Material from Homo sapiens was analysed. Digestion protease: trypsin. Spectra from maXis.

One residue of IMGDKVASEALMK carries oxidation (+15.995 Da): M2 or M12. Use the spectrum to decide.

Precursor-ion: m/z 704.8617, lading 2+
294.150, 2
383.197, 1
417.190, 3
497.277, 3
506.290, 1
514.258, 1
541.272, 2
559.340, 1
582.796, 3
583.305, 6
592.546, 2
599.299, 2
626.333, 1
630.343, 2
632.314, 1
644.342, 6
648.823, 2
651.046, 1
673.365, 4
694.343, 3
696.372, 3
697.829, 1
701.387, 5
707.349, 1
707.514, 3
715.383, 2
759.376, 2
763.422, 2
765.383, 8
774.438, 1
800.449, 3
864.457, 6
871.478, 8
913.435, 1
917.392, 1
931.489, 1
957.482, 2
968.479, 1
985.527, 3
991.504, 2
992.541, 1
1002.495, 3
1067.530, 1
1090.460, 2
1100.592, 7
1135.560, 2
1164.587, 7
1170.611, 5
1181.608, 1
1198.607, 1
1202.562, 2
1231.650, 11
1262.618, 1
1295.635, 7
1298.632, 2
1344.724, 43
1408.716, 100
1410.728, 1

M12 is the site: IMGDKVASEALM(+15.99)K. Modification at M12 explains y7 at 765.383, y8 at 864.457 and y11 at 1164.587; modification at M2 does not.

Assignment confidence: secure, 99%
Ion assignments: 294.150: y2, 383.197: y7 2+, 582.796: y11 2+, 626.333: b6-H2O, 630.343: y6-CH4SO, 644.342: b6, 694.343: y6, 701.387: y7-CH4SO, 715.383: b7, 765.383: y7, 800.449: y8-CH4SO, 864.457: y8, 913.435: b9-H2O, 992.541: y9, 1002.495: b10, 1100.592: y11-CH4SO, 1164.587: y11, 1262.618: b12, 1295.635: y12, 1408.716: parent